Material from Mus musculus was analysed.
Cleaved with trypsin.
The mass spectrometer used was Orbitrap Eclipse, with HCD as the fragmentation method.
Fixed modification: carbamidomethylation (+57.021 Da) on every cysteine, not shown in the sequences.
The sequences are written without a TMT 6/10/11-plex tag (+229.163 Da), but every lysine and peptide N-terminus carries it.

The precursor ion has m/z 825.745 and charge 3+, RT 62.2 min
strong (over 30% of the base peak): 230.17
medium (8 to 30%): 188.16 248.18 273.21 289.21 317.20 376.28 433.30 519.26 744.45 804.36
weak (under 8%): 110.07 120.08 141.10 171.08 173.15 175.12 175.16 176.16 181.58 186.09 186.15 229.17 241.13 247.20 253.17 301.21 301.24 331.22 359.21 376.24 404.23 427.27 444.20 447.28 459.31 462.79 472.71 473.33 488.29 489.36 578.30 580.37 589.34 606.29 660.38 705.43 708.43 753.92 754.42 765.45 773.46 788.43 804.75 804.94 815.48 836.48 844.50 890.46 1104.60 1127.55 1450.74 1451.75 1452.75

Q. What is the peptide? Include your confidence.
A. SSDSM(ox)DTGAGSIREAGGAFGK [0.99]

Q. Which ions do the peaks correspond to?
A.
120.08 → F immonium
186.09 → int(GAG)
230.17 → tag ion
289.21 → a1
317.20 → b1
376.24 → a2
376.28 → y1
404.23 → b2
433.30 → y2
519.26 → b3
578.30 → a4
580.37 → y3
606.29 → b4
708.43 → y5
753.92 → y14 2+
754.42 → y14 2+ iso1
765.45 → y6
804.36 → b6-CH4SO
836.48 → y7
1104.60 → y9-NH3